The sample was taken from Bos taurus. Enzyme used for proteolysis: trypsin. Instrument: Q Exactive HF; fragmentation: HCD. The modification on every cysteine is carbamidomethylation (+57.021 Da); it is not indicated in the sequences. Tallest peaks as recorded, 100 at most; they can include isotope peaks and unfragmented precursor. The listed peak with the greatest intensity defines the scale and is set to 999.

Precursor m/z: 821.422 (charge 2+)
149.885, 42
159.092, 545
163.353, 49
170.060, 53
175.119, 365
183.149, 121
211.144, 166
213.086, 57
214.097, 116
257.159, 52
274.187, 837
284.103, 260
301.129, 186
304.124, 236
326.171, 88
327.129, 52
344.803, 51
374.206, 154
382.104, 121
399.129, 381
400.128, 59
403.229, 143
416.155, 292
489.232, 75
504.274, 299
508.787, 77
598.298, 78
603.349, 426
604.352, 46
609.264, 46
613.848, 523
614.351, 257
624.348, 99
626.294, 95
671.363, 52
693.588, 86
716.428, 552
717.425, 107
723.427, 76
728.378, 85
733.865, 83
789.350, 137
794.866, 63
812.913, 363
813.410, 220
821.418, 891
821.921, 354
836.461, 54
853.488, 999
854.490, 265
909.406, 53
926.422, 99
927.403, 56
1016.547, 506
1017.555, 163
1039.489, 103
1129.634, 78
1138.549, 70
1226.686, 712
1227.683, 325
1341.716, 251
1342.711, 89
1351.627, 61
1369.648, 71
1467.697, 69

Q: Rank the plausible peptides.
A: WNDPLYHLVTEVR - 99%

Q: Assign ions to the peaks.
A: 159.092 -> imm. W, 175.119 -> y1, 183.149 -> int. PL-CO, 211.144 -> int. PL, 213.086 -> int. DP, 257.159 -> y2-NH3, 274.187 -> y2, 284.103 -> b2-NH3, 301.129 -> b2, 326.171 -> int. DPL, 327.129 -> int. NDP, 374.206 -> int. PLY, 399.129 -> b3-NH3, 403.229 -> y3, 416.155 -> b3, 489.232 -> int. DPLY, 504.274 -> y4, 508.787 -> y8 2+, 598.298 -> a5, 603.349 -> y5, 604.352 -> y5 iso1, 609.264 -> b5-NH3, 613.848 -> y10 2+, 614.351 -> y10 2+ iso1, 624.348 -> int. PLYHL, 626.294 -> b5, 671.363 -> y11 2+, 716.428 -> y6, 717.425 -> y6 iso1, 728.378 -> y12 2+, 789.350 -> b6, 812.913 -> prec-NH3 2+, 813.410 -> prec-NH3 2+ iso1, 821.418 -> prec 2+, 821.921 -> prec 2+ iso1, 836.461 -> y7-NH3, 853.488 -> y7, 854.490 -> y7 iso1, 926.422 -> b7, 1016.547 -> y8, 1017.555 -> y8 iso1, 1039.489 -> b8, 1129.634 -> y9, 1138.549 -> b9, 1226.686 -> y10, 1227.683 -> y10 iso1, 1341.716 -> y11, 1342.711 -> y11 iso1, 1351.627 -> b11-NH3

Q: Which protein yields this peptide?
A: Prolactin (PRL, P01239), residues 121 to 133; it is shared, with other genes numbering 3.

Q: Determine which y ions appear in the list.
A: y1, y2, y3, y4, y5, y6, y7, y8, y9, y10, y11 and y12.

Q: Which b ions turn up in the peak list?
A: b2, b3, b5, b6, b7, b8 and b9.

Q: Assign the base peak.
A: The signal at m/z 853.488 is annotated y7: the last 7 residues (HLVTEVR), charge 1+.